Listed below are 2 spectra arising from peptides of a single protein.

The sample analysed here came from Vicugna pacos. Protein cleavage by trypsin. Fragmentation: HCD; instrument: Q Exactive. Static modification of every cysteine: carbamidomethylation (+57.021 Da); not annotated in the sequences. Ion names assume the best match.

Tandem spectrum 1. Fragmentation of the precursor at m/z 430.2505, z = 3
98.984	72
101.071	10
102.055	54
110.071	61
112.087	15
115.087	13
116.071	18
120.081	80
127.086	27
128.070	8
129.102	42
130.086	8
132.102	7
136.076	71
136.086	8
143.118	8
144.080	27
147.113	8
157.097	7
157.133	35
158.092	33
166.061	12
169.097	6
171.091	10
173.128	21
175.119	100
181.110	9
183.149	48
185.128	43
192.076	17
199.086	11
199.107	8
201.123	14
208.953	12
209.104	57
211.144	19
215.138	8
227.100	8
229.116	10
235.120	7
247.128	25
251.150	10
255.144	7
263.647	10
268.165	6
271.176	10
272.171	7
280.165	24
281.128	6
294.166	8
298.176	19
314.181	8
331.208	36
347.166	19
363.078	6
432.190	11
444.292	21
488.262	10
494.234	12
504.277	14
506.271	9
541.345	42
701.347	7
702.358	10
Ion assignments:
* 175.119 = y1
* 110.071 = Imm-H
* 209.104 = b2
* 102.055 = Imm-E
* 541.345 = y5
* 331.208 = y3
* 158.092 = y1-NH3
* 280.165 = int PLS-H2O
* 444.292 = y4
* 298.176 = int PLS
* 112.087 = Imm-R-NH3
* 488.262 = b5-H2O
* 271.176 = y5 2+
* 181.110 = a2
* 506.271 = b5
* 314.181 = y3-NH3
* 268.165 = int PIG
Likeliest peptide: AHPLSIEPIGVR - very high

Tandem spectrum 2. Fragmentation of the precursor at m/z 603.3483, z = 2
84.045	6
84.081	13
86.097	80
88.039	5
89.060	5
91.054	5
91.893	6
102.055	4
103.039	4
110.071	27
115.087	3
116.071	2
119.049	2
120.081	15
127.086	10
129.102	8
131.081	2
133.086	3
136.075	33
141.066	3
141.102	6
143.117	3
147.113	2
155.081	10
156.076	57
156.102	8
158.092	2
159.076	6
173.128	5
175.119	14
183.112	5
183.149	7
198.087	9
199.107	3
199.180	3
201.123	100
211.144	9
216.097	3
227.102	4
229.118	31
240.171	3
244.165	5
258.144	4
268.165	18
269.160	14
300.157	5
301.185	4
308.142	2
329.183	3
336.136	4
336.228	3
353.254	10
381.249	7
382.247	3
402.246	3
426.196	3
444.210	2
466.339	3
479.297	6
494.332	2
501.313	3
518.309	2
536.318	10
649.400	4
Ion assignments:
* 201.123 = a2
* 86.097 = Imm-L/I
* 156.076 = y1
* 229.118 = b2
* 110.071 = Imm-H
* 268.165 = int IGP
* 269.160 = y2
* 155.081 = int GP
* 127.086 = int GP-CO
* 536.318 = y5
* 198.087 = int ASG-H2O
* 211.144 = int PL
* 381.249 = int LIGP
* 183.149 = int PL-CO
* 479.297 = y4
* 159.076 = int AS
* 88.039 = a1
* 300.157 = b3
* 258.144 = int SGL
* 649.400 = y6
* 329.183 = int IASG
* 382.247 = y3
* 426.196 = b5-H2O
* 216.097 = int ASG
* 141.066 = int AS-H2O
* 444.210 = b5
* 131.081 = int AS-CO
Likeliest peptide: DIASGLIGPLIH - very high

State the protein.
Ceruloplasmin (CP, A0A6J0AHM4).

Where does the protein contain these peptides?
DIASGLIGPLIH (188-199), AHPLSIEPIGVR (470-481).

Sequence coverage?
24 of the 1091 residues, or 2%.